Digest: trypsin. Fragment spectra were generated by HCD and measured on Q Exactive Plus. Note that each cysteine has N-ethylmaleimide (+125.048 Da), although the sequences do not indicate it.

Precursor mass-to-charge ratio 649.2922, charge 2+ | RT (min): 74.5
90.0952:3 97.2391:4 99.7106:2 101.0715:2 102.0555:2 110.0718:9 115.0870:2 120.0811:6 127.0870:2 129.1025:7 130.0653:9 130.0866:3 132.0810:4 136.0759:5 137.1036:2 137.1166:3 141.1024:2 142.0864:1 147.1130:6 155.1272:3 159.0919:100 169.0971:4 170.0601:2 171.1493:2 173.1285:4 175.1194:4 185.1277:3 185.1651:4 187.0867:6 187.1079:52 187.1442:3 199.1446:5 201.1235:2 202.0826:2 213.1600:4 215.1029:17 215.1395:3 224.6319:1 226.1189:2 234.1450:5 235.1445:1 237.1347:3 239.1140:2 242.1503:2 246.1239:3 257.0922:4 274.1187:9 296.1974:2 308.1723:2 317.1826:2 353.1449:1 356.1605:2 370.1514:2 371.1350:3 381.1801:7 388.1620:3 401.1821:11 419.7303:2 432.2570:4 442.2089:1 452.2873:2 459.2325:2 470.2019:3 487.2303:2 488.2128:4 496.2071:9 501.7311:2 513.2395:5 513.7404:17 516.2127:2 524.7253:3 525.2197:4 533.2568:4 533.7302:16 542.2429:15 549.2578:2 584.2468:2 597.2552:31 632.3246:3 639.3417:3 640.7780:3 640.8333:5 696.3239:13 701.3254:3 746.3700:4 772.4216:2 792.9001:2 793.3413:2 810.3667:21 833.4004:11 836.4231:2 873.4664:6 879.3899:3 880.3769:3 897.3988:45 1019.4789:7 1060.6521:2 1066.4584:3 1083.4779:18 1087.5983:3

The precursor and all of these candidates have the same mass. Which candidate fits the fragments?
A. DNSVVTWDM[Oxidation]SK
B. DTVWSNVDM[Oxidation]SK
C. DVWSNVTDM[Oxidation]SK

The answer is C.

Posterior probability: 99%
Interpreted peaks: {"imm(W)": 159.0919, "a2": 187.1079, "y8": 897.3988, "y5": 597.2552, "y7": 810.3667, "y9": 1083.4779, "b2": 215.1029, "y9-NH3²⁺": 533.7302, "y9²⁺": 542.2429, "y6": 696.3239, "y8-CH4SO": 833.4004, "b3": 401.1821, "y4": 496.2071, "internal WS": 274.1187, "y1-H2O": 129.1025, "y3": 381.1801, "y9-CH4SO": 1019.4789, "y1": 147.1130, "y2": 234.1450, "y7-CH4SO": 746.3700, "b4": 488.2128, "y5-CH4SO": 533.2568, "internal VT-CO": 173.1285, "y6-CH4SO": 632.3246, "y8-H2O": 879.3899, "internal WSN": 388.1620, "b4-H2O": 470.2019, "internal WS-CO": 246.1239, "precursor-NH3²⁺": 640.7780, "y1-NH3": 130.0866, "b6": 701.3254, "y9-NH3": 1066.4584, "y8-NH3": 880.3769, "internal VWSN": 487.2303, "b5-H2O": 584.2468, "internal VT": 201.1235, "internal WSN-H2O": 370.1514, "y7-NH3": 793.3413, "y3-CH4SO": 317.1826, "internal SN": 202.0826}